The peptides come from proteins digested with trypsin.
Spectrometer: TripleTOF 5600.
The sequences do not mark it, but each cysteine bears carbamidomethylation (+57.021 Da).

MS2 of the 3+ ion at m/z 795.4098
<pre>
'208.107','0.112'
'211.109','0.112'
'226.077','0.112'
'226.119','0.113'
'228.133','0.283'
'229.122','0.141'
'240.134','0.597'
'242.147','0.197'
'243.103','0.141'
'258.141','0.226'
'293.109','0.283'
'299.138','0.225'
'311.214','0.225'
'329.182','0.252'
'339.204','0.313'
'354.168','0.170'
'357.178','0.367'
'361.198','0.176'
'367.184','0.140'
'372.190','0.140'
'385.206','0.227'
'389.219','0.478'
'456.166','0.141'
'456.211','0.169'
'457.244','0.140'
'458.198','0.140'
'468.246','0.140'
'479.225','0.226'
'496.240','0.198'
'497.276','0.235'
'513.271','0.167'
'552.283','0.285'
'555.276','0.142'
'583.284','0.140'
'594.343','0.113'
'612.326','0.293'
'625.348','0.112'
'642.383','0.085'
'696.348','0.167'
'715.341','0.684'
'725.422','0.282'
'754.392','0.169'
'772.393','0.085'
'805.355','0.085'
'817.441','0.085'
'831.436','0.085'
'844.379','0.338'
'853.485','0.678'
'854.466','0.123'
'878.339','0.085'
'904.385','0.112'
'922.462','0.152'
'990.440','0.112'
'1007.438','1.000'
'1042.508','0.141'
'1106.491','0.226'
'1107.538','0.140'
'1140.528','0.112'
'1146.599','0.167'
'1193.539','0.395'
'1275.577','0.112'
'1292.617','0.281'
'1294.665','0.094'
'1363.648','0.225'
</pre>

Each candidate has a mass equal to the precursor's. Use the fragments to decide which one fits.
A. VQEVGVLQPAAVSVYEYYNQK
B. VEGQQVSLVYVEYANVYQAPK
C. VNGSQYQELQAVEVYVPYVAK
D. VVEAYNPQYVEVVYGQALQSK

VQEVGVLQPAAVSVYEYYNQK, option A. Count the b and y ions that match: 14 for A, 2 for B, 0 for C and 2 for D.

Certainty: very high
Peak assignments:
ion	m/z
y_3	389.219
y_4	552.283
y_5	715.341
y_6	844.379
y_7	1007.438
y_9	1193.539
y_10	1292.617
y_11	1363.648
b_2	228.133
b_3	357.178
b_5	513.271
b_6	612.326
b_7	725.422
b_8	853.485
y_2-17	258.141
y_3-17	372.190
y_7-17	990.440
y_10-17	1275.577
b_2-17	211.109
b_5-17	496.240
a_3	329.182
internal QP	226.119
internal PAA	240.134
internal LQP	339.204
internal EVGV	385.206